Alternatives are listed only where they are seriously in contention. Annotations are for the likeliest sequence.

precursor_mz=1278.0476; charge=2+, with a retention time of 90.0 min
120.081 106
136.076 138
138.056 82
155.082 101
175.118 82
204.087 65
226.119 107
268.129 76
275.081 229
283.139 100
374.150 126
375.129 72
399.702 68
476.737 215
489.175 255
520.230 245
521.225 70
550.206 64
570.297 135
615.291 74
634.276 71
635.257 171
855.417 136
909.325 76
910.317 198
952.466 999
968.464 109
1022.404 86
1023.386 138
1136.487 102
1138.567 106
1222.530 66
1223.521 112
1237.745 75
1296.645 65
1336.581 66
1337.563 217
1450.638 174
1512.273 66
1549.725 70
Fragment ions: 175.12 is y1 | 520.23 is y4 | 635.26 is y5 | 910.32 is y7 | 1023.39 is y8 | 1136.49 is y9 | 1223.52 is y10 | 1337.56 is y11 | 1450.64 is y12 | 1549.73 is y13 | 275.08 is b2 | 374.15 is b3 | 489.18 is b4
ID: NC(cam)VDINEC(cam)VLNSLLC(cam)DN(deam)GQC(cam)R isolated at M+1 [fairly high]
Modified residues: carbamidomethylation on C2, carbamidomethylation on C8, carbamidomethylation on C15, deamidation on N17 and carbamidomethylation on C20
Elemental formula: C99H164N32O39S4
Calculated monoisotopic mass: 2553.0716 Da
Cleavages seen: 13 of 20
Neutral mass: 2554.081 Da (M+1 peak)
Residues whose order the peaks leave open: N1-C2, I5-C8, C15-D16, G18-C20

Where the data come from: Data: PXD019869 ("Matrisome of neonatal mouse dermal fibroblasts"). Taxonomy: Mus musculus. Recorded for this sample: material: extracellular matrix deposited by neonatal dermal fibroblasts; genotype: wild type; extract: decellularized matrix, urea solubilized, deglycosylated, Lys-C/trypsin digest. Cleaved with trypsin. The data come from LTQ Orbitrap Velos.